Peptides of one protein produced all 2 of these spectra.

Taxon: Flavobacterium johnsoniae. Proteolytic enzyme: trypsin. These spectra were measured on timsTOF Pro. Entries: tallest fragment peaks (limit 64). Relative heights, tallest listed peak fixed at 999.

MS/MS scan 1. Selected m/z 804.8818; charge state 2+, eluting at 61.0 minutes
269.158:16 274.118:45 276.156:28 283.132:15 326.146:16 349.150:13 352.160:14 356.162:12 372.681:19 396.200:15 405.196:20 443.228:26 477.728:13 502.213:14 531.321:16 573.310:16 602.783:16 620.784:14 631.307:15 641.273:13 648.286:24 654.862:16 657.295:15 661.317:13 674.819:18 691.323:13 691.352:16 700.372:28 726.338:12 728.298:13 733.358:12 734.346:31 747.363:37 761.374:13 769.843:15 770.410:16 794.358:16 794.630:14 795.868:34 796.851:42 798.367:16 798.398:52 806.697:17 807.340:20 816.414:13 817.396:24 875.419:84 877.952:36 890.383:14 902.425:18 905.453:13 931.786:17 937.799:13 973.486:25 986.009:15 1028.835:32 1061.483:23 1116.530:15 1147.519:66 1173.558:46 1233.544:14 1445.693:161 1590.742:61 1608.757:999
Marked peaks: y2 +EK at 276.156, y3 +E at 405.196, y5 +EN at 648.286, y6 +V at 747.363, y7 +Q at 875.419, y8 +W at 1061.483, y10 2+ +LS at 631.307, y11 2+ +S at 674.819, y12 +P at 1445.693, b6 at 734.346, y4-NH3 at 502.213, b4-H2O at 443.228, precursor-H2O 2+ at 795.868, precursor at 1608.757
Best match: YPSLSWQVENEEK (0.99)

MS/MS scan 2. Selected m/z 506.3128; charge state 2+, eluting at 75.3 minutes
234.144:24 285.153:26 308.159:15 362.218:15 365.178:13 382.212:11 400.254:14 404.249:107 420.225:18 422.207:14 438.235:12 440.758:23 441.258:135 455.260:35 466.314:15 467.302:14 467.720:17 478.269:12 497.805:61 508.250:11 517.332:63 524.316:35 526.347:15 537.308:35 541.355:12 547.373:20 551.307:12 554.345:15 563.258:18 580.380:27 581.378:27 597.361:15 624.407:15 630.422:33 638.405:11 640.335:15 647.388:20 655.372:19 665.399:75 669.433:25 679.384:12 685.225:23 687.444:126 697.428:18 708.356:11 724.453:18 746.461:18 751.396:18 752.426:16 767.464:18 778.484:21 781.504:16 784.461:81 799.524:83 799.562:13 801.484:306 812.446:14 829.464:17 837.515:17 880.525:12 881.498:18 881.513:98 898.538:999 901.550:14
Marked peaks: y2 +SK at 234.144, y4 +GI at 404.249, y5 +L at 517.332, y6 +L at 630.422, y7 +G at 687.444, y8 +N at 801.484, y9 +P at 898.538, b4 at 382.212, b7 +LLG at 665.399, b8 +I at 778.484, y7-H2O at 669.433, y8-NH3 at 784.461, y9-H2O at 880.525, y9-NH3 at 881.513, y9-H2O 2+ at 440.758, y9-NH3 2+ at 441.258, b3-NH3 at 308.159, b4-NH3 at 365.178, b5-NH3 at 478.269, b7-H2O at 647.388, precursor-NH3 2+ at 497.805
Best match: LPNGLLGISK (0.99)

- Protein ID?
  DUF3570 domain-containing protein (SAMN05444388_12510, A0A1M5W928).

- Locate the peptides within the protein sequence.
  YPSLSWQVENEEK (118-130), LPNGLLGISK (354-363).

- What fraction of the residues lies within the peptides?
  23 of 392 residues, which is 6%.